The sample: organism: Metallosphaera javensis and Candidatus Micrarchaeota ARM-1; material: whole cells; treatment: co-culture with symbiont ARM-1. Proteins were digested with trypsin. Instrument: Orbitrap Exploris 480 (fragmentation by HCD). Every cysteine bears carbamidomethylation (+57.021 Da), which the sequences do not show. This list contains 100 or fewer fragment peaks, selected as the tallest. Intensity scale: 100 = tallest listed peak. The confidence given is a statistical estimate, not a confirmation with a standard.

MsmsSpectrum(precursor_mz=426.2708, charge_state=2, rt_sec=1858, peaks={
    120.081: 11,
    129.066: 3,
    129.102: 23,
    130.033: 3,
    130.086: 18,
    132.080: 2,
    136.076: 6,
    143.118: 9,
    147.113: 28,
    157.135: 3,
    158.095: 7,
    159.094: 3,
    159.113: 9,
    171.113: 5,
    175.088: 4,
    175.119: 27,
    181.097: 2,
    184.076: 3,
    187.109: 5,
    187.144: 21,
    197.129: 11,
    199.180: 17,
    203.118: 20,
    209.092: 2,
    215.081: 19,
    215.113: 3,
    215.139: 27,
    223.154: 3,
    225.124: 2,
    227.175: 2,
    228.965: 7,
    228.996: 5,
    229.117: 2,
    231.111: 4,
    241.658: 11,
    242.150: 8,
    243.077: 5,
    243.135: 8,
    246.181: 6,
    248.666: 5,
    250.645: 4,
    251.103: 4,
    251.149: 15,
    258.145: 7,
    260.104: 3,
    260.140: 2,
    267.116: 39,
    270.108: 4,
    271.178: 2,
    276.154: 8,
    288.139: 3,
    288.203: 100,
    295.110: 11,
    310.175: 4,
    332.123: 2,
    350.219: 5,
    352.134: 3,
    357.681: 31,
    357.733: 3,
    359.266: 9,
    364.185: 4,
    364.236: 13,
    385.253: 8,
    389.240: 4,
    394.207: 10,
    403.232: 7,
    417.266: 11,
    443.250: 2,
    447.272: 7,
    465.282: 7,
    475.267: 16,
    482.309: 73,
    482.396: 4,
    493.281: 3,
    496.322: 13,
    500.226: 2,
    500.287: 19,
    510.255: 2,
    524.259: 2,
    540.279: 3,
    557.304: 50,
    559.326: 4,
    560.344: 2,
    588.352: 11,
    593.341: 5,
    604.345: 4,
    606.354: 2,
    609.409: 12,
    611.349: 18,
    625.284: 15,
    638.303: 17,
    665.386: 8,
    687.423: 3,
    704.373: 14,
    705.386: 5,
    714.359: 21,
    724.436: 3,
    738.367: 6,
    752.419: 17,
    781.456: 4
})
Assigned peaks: y1 at 147.113 | y2 at 246.181 | y3 at 359.266 | y4 at 496.322 | y4++ at 248.666 | y5 at 609.409 | b2 at 243.135 | b4 at 493.281 | b5 at 606.354 | y1-H2O at 129.102 | y1-NH3 at 130.086 | b2-H2O at 225.124 | b4-H2O at 475.267 | b5-H2O at 588.352 | b6-H2O at 687.423 | a2 at 215.139 | a4 at 465.282 | prec-H2O++ at 417.266
Ranking: {"ELLHLVK": 0.95}
PTMs: none | Elemental formula: C40H70N10O10 | Monoisotopic mass: 850.5276 Da | Precursor mass error: -0.7 ppm | Explained intensity: 19% | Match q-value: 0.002 | Observed mass: 850.527 Da
Apparently also in the isolation window: M[Oxidation]FGPDIR (2+, m/z 426.21): y1 at 175.119 | y2 at 288.203 | b2 at 295.110 | b3 at 352.134 | y3 at 403.232 | y5 at 557.304 | y6 at 704.373